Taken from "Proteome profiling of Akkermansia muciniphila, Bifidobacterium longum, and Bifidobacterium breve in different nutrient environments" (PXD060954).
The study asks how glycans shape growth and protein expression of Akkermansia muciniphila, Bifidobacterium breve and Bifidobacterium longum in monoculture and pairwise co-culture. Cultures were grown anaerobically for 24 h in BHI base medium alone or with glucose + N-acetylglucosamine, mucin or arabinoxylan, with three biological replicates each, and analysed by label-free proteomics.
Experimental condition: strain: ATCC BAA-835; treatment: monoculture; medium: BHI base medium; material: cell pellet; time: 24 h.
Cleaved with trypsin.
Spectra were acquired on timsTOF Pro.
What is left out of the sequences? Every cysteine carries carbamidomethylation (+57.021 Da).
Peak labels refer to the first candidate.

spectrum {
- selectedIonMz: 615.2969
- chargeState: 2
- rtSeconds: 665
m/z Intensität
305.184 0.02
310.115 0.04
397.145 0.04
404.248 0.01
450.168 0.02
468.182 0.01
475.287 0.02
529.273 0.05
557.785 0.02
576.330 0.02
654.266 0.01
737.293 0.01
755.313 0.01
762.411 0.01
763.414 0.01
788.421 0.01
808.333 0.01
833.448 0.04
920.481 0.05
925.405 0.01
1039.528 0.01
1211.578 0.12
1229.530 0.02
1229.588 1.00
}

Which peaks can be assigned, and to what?
y_3 305.184 | y_4 404.248 | y_5 475.287 | y_6 576.330 | y_7 762.411 | y_8 833.448 | y_9 920.481 | y_10++ 529.273 | y_11++ 557.785 | b_3 310.115 | b_4 397.145 | b_5 468.182 | b_6 654.266 | b_7 755.313 | b_9 925.405 | y_10-H2O 1039.528 | b_5-H2O 450.168 | b_7-H2O 737.293 | b_8-H2O 808.333 | precursor 1229.588

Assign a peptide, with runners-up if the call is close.
- DGHSAWTAVSAK (99%)

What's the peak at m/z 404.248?
You are looking at y_4 at m/z 404.248, which corresponds to the last 4 residues (VSAK), charge 1+.

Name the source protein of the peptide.
Glycoside hydrolase family 31 (Amuc_1008, B2UQU9), residues 929 to 940.

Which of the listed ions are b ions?
b3, b4, b5, b6, b7 and b9.